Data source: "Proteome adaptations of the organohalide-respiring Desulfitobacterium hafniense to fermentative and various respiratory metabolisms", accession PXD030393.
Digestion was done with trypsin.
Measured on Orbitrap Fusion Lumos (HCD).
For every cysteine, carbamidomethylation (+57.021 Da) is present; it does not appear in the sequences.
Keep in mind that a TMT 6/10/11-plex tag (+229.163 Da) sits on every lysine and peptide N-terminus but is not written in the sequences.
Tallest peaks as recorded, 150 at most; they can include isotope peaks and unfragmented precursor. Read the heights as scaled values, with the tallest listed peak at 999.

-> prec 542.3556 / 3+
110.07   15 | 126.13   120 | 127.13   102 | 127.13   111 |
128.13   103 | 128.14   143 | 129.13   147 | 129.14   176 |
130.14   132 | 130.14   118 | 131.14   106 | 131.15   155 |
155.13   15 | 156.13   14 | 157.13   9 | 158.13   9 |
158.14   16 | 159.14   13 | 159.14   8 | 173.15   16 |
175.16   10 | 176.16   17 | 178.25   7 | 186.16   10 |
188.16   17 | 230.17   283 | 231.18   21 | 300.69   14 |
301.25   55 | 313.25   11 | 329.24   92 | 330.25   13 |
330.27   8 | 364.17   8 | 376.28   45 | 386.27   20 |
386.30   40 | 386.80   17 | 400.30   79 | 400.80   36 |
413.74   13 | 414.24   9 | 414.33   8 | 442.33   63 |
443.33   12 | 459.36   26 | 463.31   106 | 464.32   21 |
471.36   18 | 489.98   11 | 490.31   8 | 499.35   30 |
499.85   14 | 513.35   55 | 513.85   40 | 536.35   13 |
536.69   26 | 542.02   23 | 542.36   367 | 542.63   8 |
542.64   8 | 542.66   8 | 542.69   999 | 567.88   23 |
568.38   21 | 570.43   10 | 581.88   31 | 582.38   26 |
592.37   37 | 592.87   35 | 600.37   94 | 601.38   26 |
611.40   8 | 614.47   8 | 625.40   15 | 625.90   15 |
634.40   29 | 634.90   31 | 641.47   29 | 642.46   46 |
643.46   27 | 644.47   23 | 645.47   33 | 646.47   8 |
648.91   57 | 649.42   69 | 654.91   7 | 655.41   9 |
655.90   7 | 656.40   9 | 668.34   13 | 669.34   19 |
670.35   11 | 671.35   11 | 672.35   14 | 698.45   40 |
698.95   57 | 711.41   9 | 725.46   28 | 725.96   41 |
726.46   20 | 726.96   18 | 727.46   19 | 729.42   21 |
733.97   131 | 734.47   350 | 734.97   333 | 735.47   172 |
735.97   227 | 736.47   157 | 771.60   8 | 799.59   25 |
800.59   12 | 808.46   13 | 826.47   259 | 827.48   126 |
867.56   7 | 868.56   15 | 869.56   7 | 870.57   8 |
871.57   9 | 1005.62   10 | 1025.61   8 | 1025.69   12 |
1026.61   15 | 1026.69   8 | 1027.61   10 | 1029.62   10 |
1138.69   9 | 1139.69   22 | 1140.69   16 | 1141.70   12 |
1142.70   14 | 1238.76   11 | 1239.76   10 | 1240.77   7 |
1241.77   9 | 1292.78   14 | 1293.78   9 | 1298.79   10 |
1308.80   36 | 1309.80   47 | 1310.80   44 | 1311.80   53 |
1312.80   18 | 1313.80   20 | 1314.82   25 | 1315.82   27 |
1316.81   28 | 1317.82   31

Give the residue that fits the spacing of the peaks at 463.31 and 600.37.
Observed 137.06, residue mass 137.06, matched to histidine (H).

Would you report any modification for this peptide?
Negative.

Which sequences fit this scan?
VLKPEHSK, probability 0.99

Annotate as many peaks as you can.
imm H 110.07 | reporter ion 126.13 | reporter ion 127.13 | reporter ion 127.13 | reporter ion 128.13 | reporter ion 128.14 | reporter ion 129.13 | reporter ion 129.14 | reporter ion 130.14 | reporter ion 130.14 | reporter ion 131.14 | reporter ion 131.15 | tag ion 230.17 | tag ion 13C 231.18 | y_3++ 300.69 | a_1 301.25 | b_1 329.24 | b_1 13C 330.25 | internal PEH 364.17 | y_1 376.28 | b_3++ 400.30 | b_3++ 13C 400.80 | y_5++ 413.74 | y_5++ 13C 414.24 | a_2 414.33 | b_2 442.33 | b_2 13C 443.33 | y_2 463.31 | y_2 13C 464.32 | b_5++ 513.35 | b_5++ 13C 513.85 | prec-H2O+++ 536.35 | prec+++ 542.36 | b_6++ 581.88 | b_6++ 13C 582.38 | y_6++ 592.37 | y_6++ 13C 592.87 | y_3 600.37 | y_3 13C 601.38 | b_7++ 625.40 | b_7++ 13C 625.90 | y_7++ 648.91 | y_7++ 13C 649.42 | y_4-H2O 711.41 | y_4 729.42 | a_3 771.60 | b_3 799.59 | b_3 13C 800.59 | y_5-H2O 808.46 | y_5 826.47 | y_5 13C 827.48 | b_5 1025.69 | b_5 13C 1026.69

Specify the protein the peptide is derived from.
Anaerobic ribonucleoside-triphosphate reductase (Dhaf_0351, B8G1P5), residues 150 to 157.